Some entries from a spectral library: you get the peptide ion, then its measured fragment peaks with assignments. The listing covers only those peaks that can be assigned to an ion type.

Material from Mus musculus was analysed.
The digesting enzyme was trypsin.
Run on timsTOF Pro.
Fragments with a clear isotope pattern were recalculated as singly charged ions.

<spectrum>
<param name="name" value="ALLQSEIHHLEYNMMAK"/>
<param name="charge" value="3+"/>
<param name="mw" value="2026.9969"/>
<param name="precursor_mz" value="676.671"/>
<Mz>349.185 458.219 480.229 517.249 538.191 594.279 757.338 774.898 856.898 913.938 1136.519 1273.568 1497.683 1602.735 1713.767 1730.803 1843.874</Mz>
<relInt>10 6 11 5 6 7 22 4 17 7 44 12 11 100 72 55 96</relInt>
<assignment>"y3" "int LQSE" "y4" "int EIHH" "int EYNM" "y5" "y6" "b13 2+" "y14-H2O 2+" "y15-NH3 2+" "y9" "y10" "y12-H2O" "y13" "y14-NH3" "y14" "y15"</assignment>
</spectrum>
Confidence: highly likely, 95%